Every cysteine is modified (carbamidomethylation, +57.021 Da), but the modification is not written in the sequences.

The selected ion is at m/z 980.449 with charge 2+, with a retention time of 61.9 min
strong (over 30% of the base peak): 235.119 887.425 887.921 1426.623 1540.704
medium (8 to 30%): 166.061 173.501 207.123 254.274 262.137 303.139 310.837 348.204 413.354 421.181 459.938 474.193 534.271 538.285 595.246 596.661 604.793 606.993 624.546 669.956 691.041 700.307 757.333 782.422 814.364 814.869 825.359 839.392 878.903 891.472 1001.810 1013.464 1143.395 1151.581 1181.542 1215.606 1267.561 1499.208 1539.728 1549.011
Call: ADPHLCDFLESHYLDK 90%
Mods: only the fixed ones; Molecular formula: C87H126N22O28S; Calculated mass: 1958.8833 Da; Bond coverage: 6 of 15; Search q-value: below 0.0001; Observed mass: 1958.883 Da; Order not fixed by the main ion series: A1-D2, P3-H4, C6-D7, F8-H12, Y13-L14, D15-K16
Fragment annotation:
ion	m/z
y14^2+ M+1	887.921
y14^2+	887.425
y11	1426.623
b4	421.181
y14-NH3^2+	878.903
int PHL	348.204
y9	1151.581
y2	262.137
y12	1539.728
b5	534.271
b11-H2O	1267.561
y4	538.285

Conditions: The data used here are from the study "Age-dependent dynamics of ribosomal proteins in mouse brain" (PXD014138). The analysed material came from Mus musculus. Conditions of this sample: strain: CD-1 IGS. Protease: trypsin. Data acquired on Orbitrap Fusion.